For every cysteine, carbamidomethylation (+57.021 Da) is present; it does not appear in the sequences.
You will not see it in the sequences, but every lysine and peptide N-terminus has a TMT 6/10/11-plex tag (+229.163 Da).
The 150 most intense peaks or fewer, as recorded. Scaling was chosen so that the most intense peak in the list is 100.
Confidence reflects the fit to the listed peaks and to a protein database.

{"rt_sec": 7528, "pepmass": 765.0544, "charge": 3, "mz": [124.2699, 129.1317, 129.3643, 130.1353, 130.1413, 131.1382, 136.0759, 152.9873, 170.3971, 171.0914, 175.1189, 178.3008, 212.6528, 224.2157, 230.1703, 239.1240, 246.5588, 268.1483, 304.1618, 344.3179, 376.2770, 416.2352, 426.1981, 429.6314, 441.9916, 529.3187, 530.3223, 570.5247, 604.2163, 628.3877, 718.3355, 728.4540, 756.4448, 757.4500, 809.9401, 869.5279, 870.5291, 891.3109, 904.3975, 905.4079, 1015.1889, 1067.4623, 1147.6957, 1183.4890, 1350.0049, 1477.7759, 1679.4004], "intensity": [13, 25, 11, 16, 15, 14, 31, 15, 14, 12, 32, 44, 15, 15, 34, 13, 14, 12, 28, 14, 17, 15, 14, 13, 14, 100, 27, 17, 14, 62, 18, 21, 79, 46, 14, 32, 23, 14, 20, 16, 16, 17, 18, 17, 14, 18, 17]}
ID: DALVQLIEDYGEGDIEER
ID confidence: 99%
Alternative assignments: none
Molecular formula: C96[13C]4H158N23[15N]O37; Calculated mass: 2292.1324 Da; Error: +3.9 ppm; Bonds covered: 10 of 17; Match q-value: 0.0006; Source protein: Purine-rich element-binding protein gamma (Purg, Q8R4E6); Position in protein: 237-254
Annotation: tag reporter = 129.1317, tag reporter = 130.1353, tag reporter = 130.1413, tag reporter = 131.1382, imm. Y = 136.0759, y1 = 175.1189, whole tag = 230.1703, y2 = 304.1618, b2 = 416.2352, b3 = 529.3187, b3 M+1 = 530.3223, b4 = 628.3877, y6 = 718.3355, a5 = 728.4540, b5 = 756.4448, b5 M+1 = 757.4500, b6 = 869.5279, b6 M+1 = 870.5291, y8 = 904.3975, y8 M+1 = 905.4079, y9 = 1067.4623

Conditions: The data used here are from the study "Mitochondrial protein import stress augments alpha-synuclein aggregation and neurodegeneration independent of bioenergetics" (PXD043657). The sample is from Mus musculus. Sample conditions: material: spinal cord, Triton X-100 insoluble fraction; extract: 0.5% Triton X-100 insoluble fraction. The proteins underwent trypsin digestion. The peptides were measured on Orbitrap Fusion Lumos.